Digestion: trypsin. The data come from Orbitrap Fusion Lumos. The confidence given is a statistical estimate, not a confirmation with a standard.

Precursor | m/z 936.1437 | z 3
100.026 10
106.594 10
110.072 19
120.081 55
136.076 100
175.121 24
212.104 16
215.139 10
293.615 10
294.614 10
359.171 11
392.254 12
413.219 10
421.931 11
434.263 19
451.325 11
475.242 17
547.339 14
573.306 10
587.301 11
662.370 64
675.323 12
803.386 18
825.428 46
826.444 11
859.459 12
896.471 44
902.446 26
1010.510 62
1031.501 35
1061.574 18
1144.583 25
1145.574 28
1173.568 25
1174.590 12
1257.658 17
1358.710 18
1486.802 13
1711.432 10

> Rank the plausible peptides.
1. [+304.2071]-EIDYANYFQTLIEVQAEYHR - very high

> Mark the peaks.
mz,ion
110.072,Imm-H
120.081,Imm-F
136.076,Imm-Y
175.121,y1
215.139,TL internal
434.263,b1
475.242,y3
547.339,b2
662.370,b3
675.323,y5
803.386,y6
825.428,b4
896.471,b5
902.446,y7
1010.510,b6
1031.501,y8
1144.583,y9
1173.568,b7
1257.658,y10
1358.710,y11